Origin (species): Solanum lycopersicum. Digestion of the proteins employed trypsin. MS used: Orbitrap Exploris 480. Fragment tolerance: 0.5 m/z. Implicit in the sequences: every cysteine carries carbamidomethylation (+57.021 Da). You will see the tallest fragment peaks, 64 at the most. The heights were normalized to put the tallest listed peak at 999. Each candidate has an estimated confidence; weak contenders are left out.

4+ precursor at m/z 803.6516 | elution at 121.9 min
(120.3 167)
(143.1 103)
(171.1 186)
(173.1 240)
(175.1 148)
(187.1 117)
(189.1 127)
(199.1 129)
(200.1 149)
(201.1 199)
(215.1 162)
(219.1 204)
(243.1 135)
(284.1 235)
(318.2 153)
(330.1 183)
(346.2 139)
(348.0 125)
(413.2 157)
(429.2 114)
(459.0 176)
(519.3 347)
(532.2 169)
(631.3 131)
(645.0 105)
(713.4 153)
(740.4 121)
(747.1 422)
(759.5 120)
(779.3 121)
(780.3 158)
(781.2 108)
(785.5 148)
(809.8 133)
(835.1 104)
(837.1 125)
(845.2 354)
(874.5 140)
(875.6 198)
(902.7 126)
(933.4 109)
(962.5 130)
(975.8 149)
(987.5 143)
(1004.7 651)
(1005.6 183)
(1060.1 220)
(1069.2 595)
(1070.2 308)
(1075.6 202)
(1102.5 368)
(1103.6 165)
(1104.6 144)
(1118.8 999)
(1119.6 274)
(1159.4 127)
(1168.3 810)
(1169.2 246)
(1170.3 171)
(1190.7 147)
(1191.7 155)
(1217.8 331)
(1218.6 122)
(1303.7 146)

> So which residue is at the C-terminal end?
That is arginine (R).

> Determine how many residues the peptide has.
It contains 29 residues.

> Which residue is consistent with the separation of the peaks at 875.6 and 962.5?
The gap equals 86.9 and corresponds to serine (S), which has a residue mass of 87.0.

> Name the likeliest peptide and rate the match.
- STIEEAM[Oxidation]VVVEGFDAGKEIDLSKLDGTWR (0.99)

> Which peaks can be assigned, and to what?
ion	m/z
y20++	1118.8
y21++	1168.3
y18++	1004.7
y19++ or b20++	1069.2
y6+	747.1
y15++	845.2
y4+	519.3
y22++	1217.8
b3-H2O+	284.1
b20-H2O++ or y19-H2O++	1060.1
y9+ or b10+	1075.6
y7+	875.6
b2-H2O+	171.1
imm F	120.3
b4-H2O+	413.2
y1+	175.1
y10+	1190.7
y11+	1303.7
y14++	809.8
b6+	631.3
y8+	962.5
b2+	189.1
y16++	902.7
y21+++	779.3